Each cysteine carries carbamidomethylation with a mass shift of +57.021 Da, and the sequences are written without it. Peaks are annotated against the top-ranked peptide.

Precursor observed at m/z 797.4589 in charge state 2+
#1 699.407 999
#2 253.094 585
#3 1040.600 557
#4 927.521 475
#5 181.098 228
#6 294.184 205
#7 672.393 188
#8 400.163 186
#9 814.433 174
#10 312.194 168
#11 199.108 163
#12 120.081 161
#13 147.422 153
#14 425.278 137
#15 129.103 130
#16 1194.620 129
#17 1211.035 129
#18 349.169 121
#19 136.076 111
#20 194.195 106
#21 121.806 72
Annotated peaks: y6 (699.41) | y7 (814.43) | y8 (927.52) | y9 (1040.60) | y1-H2O (129.10) | a3 (312.19) | int(PT-H2O) (181.10) | int(PT) (199.11) | int(PTII) (425.28)
Proposed peptides:
  LEPTIIIDPEVNIK - high
Formula: C73H124N16O23 | Mass error: +0.5 ppm | Matched intensity: 59% | Bonds covered: 4 of 13 | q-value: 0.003 | From protein: Zinc finger protein 62-like (LOC113505708, A0A7E5WVX7) | Organism: Trichoplusia ni | Order taken from the database: L1-I5, P9-K14

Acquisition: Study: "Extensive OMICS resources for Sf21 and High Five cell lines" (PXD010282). The study covers Spodoptera frugiperda and Trichoplusia ni. Experimental condition: strain: High Five; material: cells; extract: tryptic peptides, high pH reversed-phase prefractionated; method: MaxQuant Andromeda peak list, HCD FTMS. The peptides result from digestion with trypsin. Where isotope peaks gave a fragment's charge, it was converted to its singly charged m/z.